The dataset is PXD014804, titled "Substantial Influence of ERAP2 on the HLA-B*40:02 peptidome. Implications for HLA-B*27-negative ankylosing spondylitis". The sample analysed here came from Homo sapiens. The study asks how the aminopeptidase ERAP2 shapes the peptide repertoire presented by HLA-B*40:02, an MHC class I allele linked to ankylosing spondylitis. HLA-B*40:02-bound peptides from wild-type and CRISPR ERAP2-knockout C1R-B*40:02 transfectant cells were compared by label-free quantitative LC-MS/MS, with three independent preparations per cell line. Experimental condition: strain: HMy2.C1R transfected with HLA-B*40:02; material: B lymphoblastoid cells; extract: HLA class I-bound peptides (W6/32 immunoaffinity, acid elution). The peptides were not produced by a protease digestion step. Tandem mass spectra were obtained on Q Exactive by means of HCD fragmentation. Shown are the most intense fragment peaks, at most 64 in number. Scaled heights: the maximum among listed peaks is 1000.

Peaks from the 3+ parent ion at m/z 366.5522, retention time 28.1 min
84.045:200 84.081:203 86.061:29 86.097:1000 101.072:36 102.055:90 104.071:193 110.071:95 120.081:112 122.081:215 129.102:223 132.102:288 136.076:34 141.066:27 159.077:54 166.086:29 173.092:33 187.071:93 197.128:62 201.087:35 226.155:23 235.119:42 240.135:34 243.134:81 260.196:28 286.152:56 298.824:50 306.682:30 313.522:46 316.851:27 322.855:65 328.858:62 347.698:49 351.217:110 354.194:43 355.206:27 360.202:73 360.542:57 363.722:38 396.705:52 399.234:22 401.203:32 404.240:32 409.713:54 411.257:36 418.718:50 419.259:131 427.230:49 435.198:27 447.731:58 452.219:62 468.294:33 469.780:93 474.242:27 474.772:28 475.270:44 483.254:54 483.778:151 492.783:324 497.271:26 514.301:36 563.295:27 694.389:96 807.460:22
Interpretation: RELGRPKEL [high, 99%]
Formula: C47H84N16O14 | Share of listed intensity explained: 43% | Cleavages seen: 6 of 8 | From protein: Zinc finger protein 263 (ZNF263, O14978) | Observed mass: 1096.635 Da
Ions assigned: y1 (132.10) | b2 (286.15) | b3 (399.23) | b5^2 (306.68) | b6^2 (355.21) | b7^2 (419.26) | b8^2 (483.78) | y2-H2O (243.13) | b8-H2O^2 (474.77) | b8-NH3^2 (475.27) | precursor-H2O^3 (360.54) | E-H2O immonium (84.05) | K-NH3 immonium (84.08) | L/I immonium (86.10) | E immonium (102.06)